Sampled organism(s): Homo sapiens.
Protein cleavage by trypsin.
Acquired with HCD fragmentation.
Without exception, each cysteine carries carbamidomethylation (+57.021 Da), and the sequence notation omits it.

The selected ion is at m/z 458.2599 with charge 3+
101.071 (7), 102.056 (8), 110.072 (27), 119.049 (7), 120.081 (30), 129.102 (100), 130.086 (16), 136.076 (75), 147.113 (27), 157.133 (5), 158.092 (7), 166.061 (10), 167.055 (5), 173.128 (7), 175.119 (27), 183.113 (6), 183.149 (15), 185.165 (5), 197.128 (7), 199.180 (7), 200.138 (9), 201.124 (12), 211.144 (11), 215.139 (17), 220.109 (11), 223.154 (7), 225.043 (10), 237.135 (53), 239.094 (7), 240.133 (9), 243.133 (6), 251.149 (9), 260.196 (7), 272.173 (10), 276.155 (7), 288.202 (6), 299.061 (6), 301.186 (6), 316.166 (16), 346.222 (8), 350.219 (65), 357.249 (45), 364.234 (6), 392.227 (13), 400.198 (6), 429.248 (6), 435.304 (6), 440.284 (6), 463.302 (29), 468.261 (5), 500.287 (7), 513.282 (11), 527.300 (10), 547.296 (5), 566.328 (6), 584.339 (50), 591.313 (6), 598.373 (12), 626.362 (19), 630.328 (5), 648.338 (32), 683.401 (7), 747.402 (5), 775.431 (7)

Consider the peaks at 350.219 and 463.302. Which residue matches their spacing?
Between the peaks lies a gap of 113.083, matching leucine or isoleucine (L/I), for which the residue mass is 113.084.

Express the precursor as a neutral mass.
M = (m/z − 1.00728) × 3 = 1371.758 Da.

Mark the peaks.
110.072 imm. H
129.102 y1-H2O
130.086 y1-NH3
136.076 imm. Y
147.113 y1
183.149 internal PL-CO
211.144 internal PL
223.154 internal HI-CO
237.135 b2
251.149 internal HI
260.196 y2
350.219 b3
357.249 y3
364.234 internal HIL
435.304 a4
440.284 y4-CH4SO
463.302 b4
527.300 internal HILY
584.339 y6-CH4SO
591.313 y5
598.373 a5
626.362 b5
630.328 y6-H2O
648.338 y6
747.402 y7

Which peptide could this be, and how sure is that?
VHILYVGSM(ox)PLK (very strong, 99%)

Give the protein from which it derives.
Exosome complex component CSL4 (EXOSC1, Q9Y3B2), residues 85 to 96.

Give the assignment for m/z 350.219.
m/z 350.219: b3, the first 3 residues (VHI), charge 1+.